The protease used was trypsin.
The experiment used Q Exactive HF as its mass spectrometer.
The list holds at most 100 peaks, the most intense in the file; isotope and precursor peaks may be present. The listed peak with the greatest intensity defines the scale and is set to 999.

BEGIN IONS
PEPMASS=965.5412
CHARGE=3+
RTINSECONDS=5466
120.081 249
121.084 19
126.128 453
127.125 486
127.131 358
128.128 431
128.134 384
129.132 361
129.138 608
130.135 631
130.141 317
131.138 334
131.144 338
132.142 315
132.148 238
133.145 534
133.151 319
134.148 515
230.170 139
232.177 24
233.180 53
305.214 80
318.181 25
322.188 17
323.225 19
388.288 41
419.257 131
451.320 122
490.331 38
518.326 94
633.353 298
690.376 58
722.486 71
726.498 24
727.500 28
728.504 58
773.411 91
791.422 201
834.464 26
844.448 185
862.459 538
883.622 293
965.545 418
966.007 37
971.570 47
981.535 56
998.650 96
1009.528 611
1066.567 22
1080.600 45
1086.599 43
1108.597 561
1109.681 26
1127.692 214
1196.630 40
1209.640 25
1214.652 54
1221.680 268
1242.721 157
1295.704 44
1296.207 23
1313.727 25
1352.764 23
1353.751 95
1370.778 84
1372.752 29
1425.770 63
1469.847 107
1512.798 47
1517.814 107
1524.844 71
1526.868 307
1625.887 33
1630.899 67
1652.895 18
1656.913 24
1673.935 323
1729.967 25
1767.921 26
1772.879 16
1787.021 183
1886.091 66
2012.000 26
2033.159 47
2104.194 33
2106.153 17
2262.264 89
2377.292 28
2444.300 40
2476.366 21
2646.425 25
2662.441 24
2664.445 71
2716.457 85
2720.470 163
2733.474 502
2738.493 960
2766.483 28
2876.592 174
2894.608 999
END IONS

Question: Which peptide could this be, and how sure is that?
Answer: [TMTpro]-NVDGTAFVIFGVQDEDK[TMTpro]K[TMTpro], 99%

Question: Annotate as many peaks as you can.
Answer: 451.320 -> y1 | 883.622 -> y2 | 998.650 -> y3 | 1127.692 -> y4 | 1242.721 -> y5 | 1370.778 -> y6 | 1469.847 -> y7 | 1526.868 -> y8 | 1673.935 -> y9 | 1787.021 -> y10 | 1886.091 -> y11 | 2033.159 -> y12 | 2104.194 -> y13 | 2262.264 -> y15 | 2377.292 -> y16 | 2476.366 -> y17 | 419.257 -> b1 | 518.326 -> b2 | 633.353 -> b3 | 690.376 -> b4 | 791.422 -> b5 | 862.459 -> b6 | 1009.528 -> b7 | 1108.597 -> b8 | 1221.680 -> b9 | 1425.770 -> b11 | 1524.844 -> b12 | 1652.895 -> b13 | 1767.921 -> b14 | 2012.000 -> b16 | 2444.300 -> b17 | 1109.681 -> y4-H2O | 1352.764 -> y6-H2O | 1353.751 -> y6-NH3 | 1656.913 -> y9-NH3 | 773.411 -> b5-H2O | 844.448 -> b6-H2O | 490.331 -> a2 | 834.464 -> a6 | 981.535 -> a7 | 1080.600 -> a8 | 965.545 -> precursor³⁺ | 2894.608 -> precursor | 318.181 -> internal AFV | 120.081 -> imm(F) | 305.214 -> cleaved tag | 126.128 -> reporter ion | 127.125 -> reporter ion | 127.131 -> reporter ion | 128.128 -> reporter ion | 128.134 -> reporter ion | 129.132 -> reporter ion | 129.138 -> reporter ion | 130.135 -> reporter ion | 130.141 -> reporter ion | 131.138 -> reporter ion | 131.144 -> reporter ion | 132.142 -> reporter ion | 132.148 -> reporter ion | 133.145 -> reporter ion | 133.151 -> reporter ion | 134.148 -> reporter ion | 121.084 -> imm(F) M+1